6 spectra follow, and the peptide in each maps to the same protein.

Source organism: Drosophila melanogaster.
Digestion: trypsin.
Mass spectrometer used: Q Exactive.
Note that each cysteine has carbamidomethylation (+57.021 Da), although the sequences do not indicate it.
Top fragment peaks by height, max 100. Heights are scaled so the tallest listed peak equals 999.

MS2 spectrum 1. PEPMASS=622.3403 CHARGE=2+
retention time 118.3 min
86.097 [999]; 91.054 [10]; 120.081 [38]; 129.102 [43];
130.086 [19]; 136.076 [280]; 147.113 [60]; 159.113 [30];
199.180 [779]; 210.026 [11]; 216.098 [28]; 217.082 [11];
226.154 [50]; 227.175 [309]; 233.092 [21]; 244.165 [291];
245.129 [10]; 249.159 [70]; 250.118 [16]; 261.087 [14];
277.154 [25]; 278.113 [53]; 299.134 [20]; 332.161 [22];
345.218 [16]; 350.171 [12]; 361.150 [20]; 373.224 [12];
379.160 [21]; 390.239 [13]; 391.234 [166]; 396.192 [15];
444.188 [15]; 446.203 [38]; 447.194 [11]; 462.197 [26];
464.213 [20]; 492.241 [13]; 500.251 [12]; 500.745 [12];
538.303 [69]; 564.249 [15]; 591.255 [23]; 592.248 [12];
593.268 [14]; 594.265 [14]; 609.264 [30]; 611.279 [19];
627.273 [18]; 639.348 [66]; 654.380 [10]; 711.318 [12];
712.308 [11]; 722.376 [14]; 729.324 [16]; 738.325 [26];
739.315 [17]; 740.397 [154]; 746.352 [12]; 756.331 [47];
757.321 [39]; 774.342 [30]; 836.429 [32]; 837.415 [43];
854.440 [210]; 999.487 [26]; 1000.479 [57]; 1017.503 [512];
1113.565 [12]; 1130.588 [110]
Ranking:
#1 ILYNTTFFPK (0.99)
Assignments: y1 at 147.113 | y2 at 244.165 | y3 at 391.234 | y4 at 538.303 | y5 at 639.348 | y6 at 740.397 | y7 at 854.440 | y8 at 1017.503 | y9 at 1130.588 | b2 at 227.175 | b3 at 390.239 | y1-18 at 129.102 | y1-17 at 130.086 | y2-18 at 226.154 | y3-18 at 373.224 | y7-17 at 837.415 | y8-18 at 999.487 | y8-17 at 1000.479 | y8-18^2+ at 500.251 | y8-17^2+ at 500.745 | y9-17 at 1113.565 | a2 at 199.180 | internal NT at 216.098 | internal FP at 245.129 | internal LY-28 at 249.159 | internal YN-28 at 250.118 | internal LY at 277.154 | internal YN at 278.113 | internal TTF-18 at 332.161 | internal TTF at 350.171 | internal YNT-18 at 361.150 | internal YNT at 379.160 | internal TFF at 396.192 | internal NTTF at 464.213 | imm(L/I) at 86.097 | imm(F) at 120.081 | imm(Y) at 136.076

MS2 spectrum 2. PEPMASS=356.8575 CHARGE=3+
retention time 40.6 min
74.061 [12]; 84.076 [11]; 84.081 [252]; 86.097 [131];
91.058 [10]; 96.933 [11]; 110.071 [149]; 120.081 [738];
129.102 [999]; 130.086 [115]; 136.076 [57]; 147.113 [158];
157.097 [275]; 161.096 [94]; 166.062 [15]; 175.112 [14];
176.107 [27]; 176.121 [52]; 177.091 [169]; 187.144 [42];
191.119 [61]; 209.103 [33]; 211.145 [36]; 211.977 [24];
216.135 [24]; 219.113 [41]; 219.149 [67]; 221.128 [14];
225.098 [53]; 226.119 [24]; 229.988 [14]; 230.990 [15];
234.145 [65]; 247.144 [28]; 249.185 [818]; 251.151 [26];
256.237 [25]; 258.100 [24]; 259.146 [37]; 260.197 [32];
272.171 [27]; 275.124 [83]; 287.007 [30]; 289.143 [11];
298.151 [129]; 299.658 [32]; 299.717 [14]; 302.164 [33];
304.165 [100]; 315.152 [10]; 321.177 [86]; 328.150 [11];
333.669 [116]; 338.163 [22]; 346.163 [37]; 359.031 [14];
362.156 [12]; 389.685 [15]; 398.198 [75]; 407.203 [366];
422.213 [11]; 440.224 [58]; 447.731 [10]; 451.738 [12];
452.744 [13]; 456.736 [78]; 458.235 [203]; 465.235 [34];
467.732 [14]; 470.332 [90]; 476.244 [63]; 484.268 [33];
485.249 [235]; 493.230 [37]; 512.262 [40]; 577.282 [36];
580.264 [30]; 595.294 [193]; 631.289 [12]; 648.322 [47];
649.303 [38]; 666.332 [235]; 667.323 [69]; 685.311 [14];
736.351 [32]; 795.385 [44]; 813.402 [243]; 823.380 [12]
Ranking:
#1 VGVFAHHSSK (0.99)
Assignments: y1 at 147.113 | y1^2+ at 74.061 | y2 at 234.145 | y3 at 321.177 | y4 at 458.235 | y5 at 595.294 | y5^2+ at 298.151 | y6 at 666.332 | y6^2+ at 333.669 | y7 at 813.402 | y7^2+ at 407.203 | y8^2+ at 456.736 | y9^2+ at 485.249 | b2 at 157.097 | y1-17 at 130.086 | y2-18 at 216.135 | y4-18 at 440.224 | y5-18 at 577.282 | y5-18^2+ at 289.143 | y6-18 at 648.322 | y6-17 at 649.303 | y7-18 at 795.385 | y7-18^2+ at 398.198 | y8-18^2+ at 447.731 | y9-18^2+ at 476.244 | a2 at 129.102 | internal FA-28 at 191.119 | internal AH at 209.103 | internal FA at 219.113 | internal VF-28 at 219.149 | internal HS at 225.098 | internal VF at 247.144 | internal HH at 275.124 | internal GVF at 304.165 | internal AHH at 346.163 | internal HHS at 362.156 | internal FAHH at 493.230 | imm(K-17) at 84.081 | imm(H) at 110.071 | imm(F) at 120.081

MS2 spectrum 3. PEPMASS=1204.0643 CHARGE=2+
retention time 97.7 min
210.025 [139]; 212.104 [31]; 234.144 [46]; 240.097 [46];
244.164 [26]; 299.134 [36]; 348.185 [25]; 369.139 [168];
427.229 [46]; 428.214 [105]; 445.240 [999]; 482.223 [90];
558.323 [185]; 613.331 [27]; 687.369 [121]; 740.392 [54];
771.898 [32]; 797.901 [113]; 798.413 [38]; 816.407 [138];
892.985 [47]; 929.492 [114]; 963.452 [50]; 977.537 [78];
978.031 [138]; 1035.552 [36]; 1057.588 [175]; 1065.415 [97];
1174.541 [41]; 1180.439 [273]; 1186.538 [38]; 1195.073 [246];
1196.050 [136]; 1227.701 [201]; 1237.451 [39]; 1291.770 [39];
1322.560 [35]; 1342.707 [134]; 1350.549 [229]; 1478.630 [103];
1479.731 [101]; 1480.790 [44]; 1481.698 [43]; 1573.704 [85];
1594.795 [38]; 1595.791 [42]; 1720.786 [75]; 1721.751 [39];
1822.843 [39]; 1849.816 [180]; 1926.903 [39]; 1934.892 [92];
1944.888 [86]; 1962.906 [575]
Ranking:
#1 [-17.0265]-QQEISEDDHDGIKIEELPNSK (0.99)
Assignments: y2 at 234.144 | y3 at 348.185 | y4 at 445.240 | y5 at 558.323 | y6 at 687.369 | y7 at 816.407 | y8 at 929.492 | y9 at 1057.588 | y11 at 1227.701 | y12 at 1342.707 | y13^2+ at 740.392 | y14 at 1594.795 | y14^2+ at 797.901 | y17^2+ at 963.452 | b2 at 240.097 | b3 at 369.139 | b4 at 482.223 | b9 at 1065.415 | b10 at 1180.439 | b11 at 1237.451 | b12 at 1350.549 | b13 at 1478.630 | b15 at 1720.786 | b16 at 1849.816 | b17 at 1962.906 | y4-18 at 427.229 | y4-17 at 428.214 | y7-18 at 798.413 | b14-18 at 1573.704 | b17-18 at 1944.888 | a2 at 212.104 | a17 at 1934.892 | precursor-18^2+ at 1195.073 | internal PNS at 299.134 | y14 M+1 at 1595.791

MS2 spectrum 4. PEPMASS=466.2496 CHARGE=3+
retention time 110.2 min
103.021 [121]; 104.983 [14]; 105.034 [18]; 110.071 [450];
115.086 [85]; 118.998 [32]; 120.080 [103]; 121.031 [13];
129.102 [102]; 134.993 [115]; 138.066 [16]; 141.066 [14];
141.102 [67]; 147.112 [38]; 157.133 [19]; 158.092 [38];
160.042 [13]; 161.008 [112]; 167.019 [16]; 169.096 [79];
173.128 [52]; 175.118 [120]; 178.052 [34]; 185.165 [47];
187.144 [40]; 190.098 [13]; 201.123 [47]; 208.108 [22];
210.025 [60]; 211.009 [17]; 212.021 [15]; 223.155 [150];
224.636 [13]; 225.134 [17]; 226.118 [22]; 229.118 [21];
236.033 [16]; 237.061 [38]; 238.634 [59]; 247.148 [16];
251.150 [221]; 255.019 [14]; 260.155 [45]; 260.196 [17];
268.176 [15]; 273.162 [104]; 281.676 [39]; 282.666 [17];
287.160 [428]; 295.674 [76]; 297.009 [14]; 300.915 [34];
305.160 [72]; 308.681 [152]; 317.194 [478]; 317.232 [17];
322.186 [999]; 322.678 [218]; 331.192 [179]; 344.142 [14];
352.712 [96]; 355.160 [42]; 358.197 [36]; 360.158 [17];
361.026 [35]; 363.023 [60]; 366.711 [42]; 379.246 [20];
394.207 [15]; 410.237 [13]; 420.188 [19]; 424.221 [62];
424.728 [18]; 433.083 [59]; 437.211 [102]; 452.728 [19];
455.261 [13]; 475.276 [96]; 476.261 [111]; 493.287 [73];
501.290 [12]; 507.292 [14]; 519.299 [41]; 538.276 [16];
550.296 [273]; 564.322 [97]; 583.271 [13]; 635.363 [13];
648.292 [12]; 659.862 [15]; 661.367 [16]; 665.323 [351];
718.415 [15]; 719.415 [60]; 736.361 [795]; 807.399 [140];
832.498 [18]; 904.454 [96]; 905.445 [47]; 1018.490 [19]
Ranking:
#1 HLKNPAADLDFR (0.99)
Assignments: y1 at 175.118 | y2 at 322.186 | y3 at 437.211 | y4 at 550.296 | y5 at 665.323 | y6 at 736.361 | y7 at 807.399 | y8 at 904.454 | y8^2+ at 452.728 | y9 at 1018.490 | b2 at 251.150 | b3 at 379.246 | b4 at 493.287 | b4^2+ at 247.148 | b5^2+ at 295.674 | b6^2+ at 331.192 | b7^2+ at 366.711 | b8^2+ at 424.221 | b10^2+ at 538.276 | y1-17 at 158.092 | y2-17 at 305.160 | y3-17 at 420.188 | y5-17 at 648.292 | b4-18 at 475.276 | b4-17 at 476.261 | b4-17^2+ at 238.634 | b5-17^2+ at 287.160 | b6-17^2+ at 322.678 | b7-17^2+ at 358.197 | a2 at 223.155 | internal PA-28 at 141.102 | internal PA at 169.096 | internal DL-28 at 201.123 | internal DL at 229.118 | internal DLD at 344.142 | internal PAAD at 355.160 | internal PAADLD at 583.271 | imm(H) at 110.071 | imm(F) at 120.080

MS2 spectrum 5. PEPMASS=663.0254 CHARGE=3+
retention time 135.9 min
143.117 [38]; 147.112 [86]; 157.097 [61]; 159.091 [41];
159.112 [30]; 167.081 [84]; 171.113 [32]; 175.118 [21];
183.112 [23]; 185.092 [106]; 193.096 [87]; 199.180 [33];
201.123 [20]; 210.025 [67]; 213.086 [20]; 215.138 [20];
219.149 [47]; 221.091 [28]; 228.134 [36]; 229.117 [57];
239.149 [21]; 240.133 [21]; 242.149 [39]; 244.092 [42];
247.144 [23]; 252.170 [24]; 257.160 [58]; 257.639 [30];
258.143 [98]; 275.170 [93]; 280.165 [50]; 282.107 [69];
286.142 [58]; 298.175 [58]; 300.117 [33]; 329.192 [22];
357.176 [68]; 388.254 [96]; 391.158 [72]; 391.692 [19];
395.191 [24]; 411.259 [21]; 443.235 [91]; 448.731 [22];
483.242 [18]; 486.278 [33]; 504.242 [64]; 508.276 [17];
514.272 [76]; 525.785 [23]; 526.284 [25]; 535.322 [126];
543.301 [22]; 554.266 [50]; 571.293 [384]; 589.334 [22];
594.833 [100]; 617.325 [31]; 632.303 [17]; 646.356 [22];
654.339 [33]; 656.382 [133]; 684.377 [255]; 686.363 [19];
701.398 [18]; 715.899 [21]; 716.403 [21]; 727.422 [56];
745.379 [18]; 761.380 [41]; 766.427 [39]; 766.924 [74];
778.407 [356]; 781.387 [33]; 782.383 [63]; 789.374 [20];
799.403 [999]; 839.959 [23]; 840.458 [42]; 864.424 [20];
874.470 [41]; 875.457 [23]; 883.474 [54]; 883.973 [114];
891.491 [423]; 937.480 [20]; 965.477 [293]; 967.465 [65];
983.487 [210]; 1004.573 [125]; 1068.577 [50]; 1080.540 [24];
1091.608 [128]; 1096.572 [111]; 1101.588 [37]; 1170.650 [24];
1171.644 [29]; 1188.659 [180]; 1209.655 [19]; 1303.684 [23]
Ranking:
#1 RTANAGLDPSILNEFLQK (0.99)
Assignments: y1 at 147.112 | y2 at 275.170 | y3 at 388.254 | y4 at 535.322 | y6 at 778.407 | y7 at 891.491 | y8 at 1004.573 | y9 at 1091.608 | y10 at 1188.659 | y10^2+ at 594.833 | y11 at 1303.684 | b3 at 329.192 | b4 at 443.235 | b5 at 514.272 | b5^2+ at 257.639 | b6 at 571.293 | b7 at 684.377 | b8 at 799.403 | b9^2+ at 448.731 | b10 at 983.487 | b11 at 1096.572 | b12 at 1209.655 | y2-18 at 257.160 | y2-17 at 258.143 | y5-18 at 646.356 | y6-17 at 761.380 | y7-17 at 874.470 | y10-18 at 1170.650 | b6-17 at 554.266 | b8-18 at 781.387 | b8-17 at 782.383 | b8-17^2+ at 391.692 | b10-18 at 965.477 | b10-18^2+ at 483.242 | a5 at 486.278 | a6 at 543.301 | a7 at 656.382 | a11 at 1068.577 | internal GL-28 at 143.117 | internal PS-28 at 157.097 | internal PS-18 at 167.081 | internal GL at 171.113 | internal SI-18 at 183.112 | internal PS at 185.092 | internal SI at 201.123 | internal DP at 213.086 | internal LN at 228.134 | internal LD at 229.117 | internal LQ at 242.149 | internal NE at 244.092 | internal PSI-18 at 280.165 | internal DPS-18 at 282.107 | internal PSI at 298.175 | internal DPS at 300.117 | internal LNE at 357.176 | internal NEF at 391.158 | internal PSIL at 411.259 | internal LNEF at 504.242 | internal PSILNE at 654.339 | y10-18 M+1 at 1171.644

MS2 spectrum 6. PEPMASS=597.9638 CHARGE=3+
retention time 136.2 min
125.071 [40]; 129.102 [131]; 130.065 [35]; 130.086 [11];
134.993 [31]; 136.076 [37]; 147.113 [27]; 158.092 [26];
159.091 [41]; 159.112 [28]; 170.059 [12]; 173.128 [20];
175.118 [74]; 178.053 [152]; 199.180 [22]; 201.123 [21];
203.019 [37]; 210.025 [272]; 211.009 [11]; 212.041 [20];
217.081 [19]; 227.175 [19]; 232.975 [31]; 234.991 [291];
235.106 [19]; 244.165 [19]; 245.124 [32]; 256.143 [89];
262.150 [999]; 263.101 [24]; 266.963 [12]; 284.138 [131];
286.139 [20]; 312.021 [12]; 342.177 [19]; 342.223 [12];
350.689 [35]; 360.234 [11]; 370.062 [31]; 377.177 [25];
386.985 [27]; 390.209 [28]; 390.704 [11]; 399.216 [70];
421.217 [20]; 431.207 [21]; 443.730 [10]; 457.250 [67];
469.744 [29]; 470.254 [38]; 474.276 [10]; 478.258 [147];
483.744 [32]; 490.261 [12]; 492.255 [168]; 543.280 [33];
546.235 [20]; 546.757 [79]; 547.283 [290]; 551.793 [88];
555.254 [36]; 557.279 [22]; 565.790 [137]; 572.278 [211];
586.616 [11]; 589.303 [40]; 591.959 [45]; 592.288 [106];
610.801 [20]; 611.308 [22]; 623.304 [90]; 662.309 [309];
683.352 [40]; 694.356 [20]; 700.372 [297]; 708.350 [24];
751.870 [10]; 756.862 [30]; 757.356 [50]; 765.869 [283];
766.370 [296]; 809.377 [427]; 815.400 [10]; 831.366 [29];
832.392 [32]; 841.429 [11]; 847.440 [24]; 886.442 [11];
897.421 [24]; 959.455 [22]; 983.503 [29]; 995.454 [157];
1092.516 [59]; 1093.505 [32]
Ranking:
#1 KGRDDKPWFDGLDSR (0.99)
Assignments: y1 at 175.118 | y2 at 262.150 | y3 at 377.177 | y4 at 490.261 | y5 at 547.283 | y6 at 662.309 | y7 at 809.377 | y8 at 995.454 | y9 at 1092.516 | y9^2+ at 546.757 | y10^2+ at 610.801 | y14^2+ at 832.392 | b3 at 342.223 | b4 at 457.250 | b5 at 572.278 | b6 at 700.372 | b6^2+ at 350.689 | b7^2+ at 399.216 | b8 at 983.503 | b8^2+ at 492.255 | b9^2+ at 565.790 | b10^2+ at 623.304 | b12^2+ at 708.350 | b13^2+ at 765.869 | y1-17 at 158.092 | y2-17 at 245.124 | b5-17 at 555.254 | b6-17 at 683.352 | b6-17^2+ at 342.177 | b7-18^2+ at 390.209 | b7-17^2+ at 390.704 | b8-17^2+ at 483.744 | b9-17^2+ at 557.279 | b13-18^2+ at 756.862 | b13-17^2+ at 757.356 | precursor-18^3+ at 591.959 | precursor-17^3+ at 592.288 | internal FD-28 at 235.106 | internal PW-28 at 256.143 | internal FD at 263.101 | internal PW at 284.138 | internal DGL at 286.139 | internal PWF at 431.207 | internal PWFD at 546.235 | imm(W) at 159.091 | y10^2+ M+1 at 611.308 | b13^2+ M+1 at 766.370

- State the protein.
  Protein smoothened (smo, P91682).

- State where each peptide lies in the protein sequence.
  KGRDDKPWFDGLDSR (66-80), ILYNTTFFPK (181-190), VGVFAHHSSK (763-772), RTANAGLDPSILNEFLQK (784-801), QQEISEDDHDGIKIEELPNSK (839-859), HLKNPAADLDFR (897-908).

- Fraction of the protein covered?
  Covered residues: 86/1036 (8%).